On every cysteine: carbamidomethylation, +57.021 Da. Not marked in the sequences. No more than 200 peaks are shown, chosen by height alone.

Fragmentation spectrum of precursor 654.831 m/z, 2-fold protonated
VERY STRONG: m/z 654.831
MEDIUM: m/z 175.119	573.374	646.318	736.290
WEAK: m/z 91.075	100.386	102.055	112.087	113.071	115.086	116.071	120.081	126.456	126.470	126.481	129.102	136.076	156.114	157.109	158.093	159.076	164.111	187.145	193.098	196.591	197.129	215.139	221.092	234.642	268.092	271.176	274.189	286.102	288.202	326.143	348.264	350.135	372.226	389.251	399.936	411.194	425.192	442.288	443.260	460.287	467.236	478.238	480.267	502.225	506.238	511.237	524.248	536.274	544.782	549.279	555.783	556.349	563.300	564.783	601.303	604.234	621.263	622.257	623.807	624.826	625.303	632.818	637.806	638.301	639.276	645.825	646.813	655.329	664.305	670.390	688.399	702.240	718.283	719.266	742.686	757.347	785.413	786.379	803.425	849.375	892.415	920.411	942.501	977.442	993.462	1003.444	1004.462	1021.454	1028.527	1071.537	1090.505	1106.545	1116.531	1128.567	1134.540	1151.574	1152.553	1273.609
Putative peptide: YGERDDLATLR, probability 99%
Molecular formula: C55H89N17O20 | Calculated mass: 1307.6470 Da | Share of listed intensity explained: 92% | Source protein: Eukaryotic translation initiation factor 3 subunit G (TIF35, A0A8S8ZI07) | Protein positions: 210-220 | Species: Sordaria macrospora
Fragment assignments:
ion	m/z
immonium E	102.055
immonium R-NH3	112.087
immonium Y	136.076
y(1)-H2O	157.109
y(1)-NH3	158.093
y(1)	175.119
int TL-CO	187.145
a(2)	193.098
int TL-H2O	197.129
int TL	215.139
b(2)	221.092
y(2)-NH3	271.176
y(2)	288.202
b(3)	350.135
y(3)-NH3	372.226
y(3)	389.251
b(7)++	425.192
y(4)-NH3	443.260
y(4)	460.287
a(4)	478.238
y(8)++	480.267
b(9)-H2O++	502.225
b(4)	506.238
b(9)++	511.237
y(9)-NH3++	536.274
y(5)-NH3	556.349
y(10)-NH3++	564.783
y(5)	573.374
b(5)-NH3	604.234
b(5)	621.263
p-H2O++	645.825
p-NH3++	646.318
p++	654.831
p++ isotope	655.329
y(6)-H2O	670.390
y(6)	688.399
b(6)-H2O	718.283
b(6)-NH3	719.266
b(6)	736.290
y(7)-H2O	785.413
y(7)	803.425
b(7)	849.375
a(8)	892.415
b(8)	920.411
y(8)-NH3	942.501
a(9)	993.462
b(9)-H2O	1003.444
b(9)	1021.454
y(9)-NH3	1071.537
a(10)	1106.545
b(10)-H2O	1116.531
y(10)-NH3	1128.567
b(10)	1134.540

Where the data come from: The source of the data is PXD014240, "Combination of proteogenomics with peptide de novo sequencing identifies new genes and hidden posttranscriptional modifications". Sample source (organism): Sordaria macrospora. Experimental condition: strain: R19027 (wild type); genotype: wild type; genome: PRJNA391581; material: mycelium; time: 7 days; medium: BMM liquid medium; method: trypsin digestion, pH 8. The protease used was trypsin.